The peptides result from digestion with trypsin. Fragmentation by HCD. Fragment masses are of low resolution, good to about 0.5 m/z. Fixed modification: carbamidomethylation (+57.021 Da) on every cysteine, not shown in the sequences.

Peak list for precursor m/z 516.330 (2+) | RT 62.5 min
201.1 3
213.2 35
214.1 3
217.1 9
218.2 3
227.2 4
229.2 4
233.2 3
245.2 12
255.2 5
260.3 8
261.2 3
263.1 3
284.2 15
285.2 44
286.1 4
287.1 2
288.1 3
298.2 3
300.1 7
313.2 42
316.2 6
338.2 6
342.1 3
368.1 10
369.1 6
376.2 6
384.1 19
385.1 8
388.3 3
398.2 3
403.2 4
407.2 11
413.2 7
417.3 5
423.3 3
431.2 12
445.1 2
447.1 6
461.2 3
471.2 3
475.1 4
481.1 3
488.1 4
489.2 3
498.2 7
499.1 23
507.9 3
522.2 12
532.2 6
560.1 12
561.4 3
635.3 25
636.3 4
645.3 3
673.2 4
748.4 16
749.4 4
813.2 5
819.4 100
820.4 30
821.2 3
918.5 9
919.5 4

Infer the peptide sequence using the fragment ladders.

The uncharged mass of the precursor at m/z 516.330 (2+) is 1030.645 Da.

For the y series, read from the C-terminus and start from water plus a proton (19.018):
y2 260.3: +241.3 = a gap consistent with K/Q + L/I
y3 407.2: +146.9 = F
y4 522.2: +115.0 = D
y5 635.3: +113.1 = L/I
y6 748.4: +113.1 = L/I
y7 819.4: +71.0 = A
y8 918.5: +99.1 = V
Intact peptide (MH+) less the final y ion: 113.2 = L/I

b ions: N-terminus first, starting mass one proton (1.007):
b2 213.2: +212.2 = a gap consistent with D + P, or L/I + V
b3 284.2: +71.0 = A

These steps get as far as LVALLDF[241.3 Da], leaving the gaps open. I and L are not distinguished.

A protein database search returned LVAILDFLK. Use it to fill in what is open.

Gap 241.3 -> LK (241.179)
The whole peptide comes to 1030.643 Da, against 1030.645 measured.

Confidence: 0.99
Annotated peaks:
y7 819.4
b2 213.2
y7+i 820.4
y5 635.3
y6 748.4
b3 284.2
y4 522.2
y3 407.2
y8 918.5
y2 260.3
y6+i 749.4
y5+i 636.3
y8+i 919.5